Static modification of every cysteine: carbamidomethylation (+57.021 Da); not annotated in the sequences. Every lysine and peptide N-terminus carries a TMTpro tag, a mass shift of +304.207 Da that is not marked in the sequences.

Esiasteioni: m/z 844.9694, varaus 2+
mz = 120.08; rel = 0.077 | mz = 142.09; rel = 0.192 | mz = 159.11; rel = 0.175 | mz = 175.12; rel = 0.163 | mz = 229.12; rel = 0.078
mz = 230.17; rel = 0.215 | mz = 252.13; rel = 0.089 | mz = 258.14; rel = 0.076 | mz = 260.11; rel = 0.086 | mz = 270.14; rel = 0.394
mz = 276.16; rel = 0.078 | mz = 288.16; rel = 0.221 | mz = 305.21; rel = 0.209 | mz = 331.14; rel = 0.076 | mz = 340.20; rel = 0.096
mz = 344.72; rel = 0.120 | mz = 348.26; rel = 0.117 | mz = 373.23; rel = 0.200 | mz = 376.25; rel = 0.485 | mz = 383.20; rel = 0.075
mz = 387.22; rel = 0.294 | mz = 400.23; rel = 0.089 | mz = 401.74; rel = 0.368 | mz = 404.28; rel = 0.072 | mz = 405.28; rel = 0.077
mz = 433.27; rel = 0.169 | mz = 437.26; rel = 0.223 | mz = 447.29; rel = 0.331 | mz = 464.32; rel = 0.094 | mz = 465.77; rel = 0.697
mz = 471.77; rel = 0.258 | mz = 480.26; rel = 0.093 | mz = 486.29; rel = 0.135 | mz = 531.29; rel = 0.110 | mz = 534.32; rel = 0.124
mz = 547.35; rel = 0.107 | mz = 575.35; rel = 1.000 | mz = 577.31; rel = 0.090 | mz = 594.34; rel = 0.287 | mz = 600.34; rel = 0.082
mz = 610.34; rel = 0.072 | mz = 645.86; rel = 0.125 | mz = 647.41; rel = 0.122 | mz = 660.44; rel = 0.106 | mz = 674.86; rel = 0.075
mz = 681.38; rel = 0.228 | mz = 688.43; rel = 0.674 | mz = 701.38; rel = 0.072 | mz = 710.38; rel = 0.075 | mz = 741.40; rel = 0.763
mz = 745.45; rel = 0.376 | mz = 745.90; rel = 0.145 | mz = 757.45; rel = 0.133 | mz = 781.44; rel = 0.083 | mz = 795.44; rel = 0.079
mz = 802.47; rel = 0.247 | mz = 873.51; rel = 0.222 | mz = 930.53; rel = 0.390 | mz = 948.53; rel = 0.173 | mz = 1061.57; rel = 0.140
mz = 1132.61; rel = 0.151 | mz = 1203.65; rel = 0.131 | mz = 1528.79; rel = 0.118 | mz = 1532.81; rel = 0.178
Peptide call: QTLVSDFPPPAGR
Confidence in the match: 0.99
Other possibilities: none
Elemental formula: C70[13C]7H122N18[15N]2O22
Precursor error: +1.4 ppm
Matched intensity: 20%
Bonds covered: 7 of 12
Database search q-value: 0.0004
Order not shown by the fragments: V4-D6, P10-G12
Matched peaks:
175.12 → y1
400.23 → y4
594.34 → y6
741.40 → y7
433.27 → b1
534.32 → b2
647.41 → b3
948.53 → b6
383.20 → y4-17
480.26 → y5-17
577.31 → y6-17
405.28 → a1
120.08 → F immonium
305.21 → whole tag

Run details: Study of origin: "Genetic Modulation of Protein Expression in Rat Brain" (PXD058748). The sample derives from Rattus norvegicus. Digest: trypsin. Fragmentation was carried out by HCD, with Orbitrap Fusion as the instrument.